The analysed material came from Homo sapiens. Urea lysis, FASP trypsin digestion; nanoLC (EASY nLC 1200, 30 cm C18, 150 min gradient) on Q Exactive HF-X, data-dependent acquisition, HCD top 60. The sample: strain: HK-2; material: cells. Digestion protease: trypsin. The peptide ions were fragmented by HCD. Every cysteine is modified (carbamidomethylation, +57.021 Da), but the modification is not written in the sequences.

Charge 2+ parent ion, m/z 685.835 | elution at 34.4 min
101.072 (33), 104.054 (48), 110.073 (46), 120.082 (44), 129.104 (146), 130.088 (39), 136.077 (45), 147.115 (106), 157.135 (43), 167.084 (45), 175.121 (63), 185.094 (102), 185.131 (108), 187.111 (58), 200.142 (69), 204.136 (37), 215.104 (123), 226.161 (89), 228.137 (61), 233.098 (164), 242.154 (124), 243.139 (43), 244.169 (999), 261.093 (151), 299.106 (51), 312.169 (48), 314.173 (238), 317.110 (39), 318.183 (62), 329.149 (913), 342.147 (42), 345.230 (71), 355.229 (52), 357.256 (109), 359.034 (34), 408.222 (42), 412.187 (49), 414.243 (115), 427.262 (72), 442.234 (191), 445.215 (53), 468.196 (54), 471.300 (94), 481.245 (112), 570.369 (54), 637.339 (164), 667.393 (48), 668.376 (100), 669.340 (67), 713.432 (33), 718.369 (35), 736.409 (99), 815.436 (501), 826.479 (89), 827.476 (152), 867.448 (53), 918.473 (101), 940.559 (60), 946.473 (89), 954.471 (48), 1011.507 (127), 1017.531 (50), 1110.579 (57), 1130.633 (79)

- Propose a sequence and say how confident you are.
  EMVGSMVGVYNGK
Estimated confidence: confident
Close rivals: nothing close

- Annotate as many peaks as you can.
  104.05,immonium M
129.10,y1-18
130.09,y1-17
136.08,immonium Y
147.12,y1
187.11,y2-17
204.14,y2
233.10,a2
261.09,b2
318.18,y3
481.25,y4
637.34,y6
736.41,y7
867.45,y8
1011.51,y10
1110.58,y11

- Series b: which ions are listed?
  b2.

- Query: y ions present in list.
  y1, y2, y3, y4, y6, y7, y8, y10 and y11.

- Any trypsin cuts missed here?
  It has none.

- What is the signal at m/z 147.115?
  m/z 147.115 = y1; the last residue (K), charge 1+.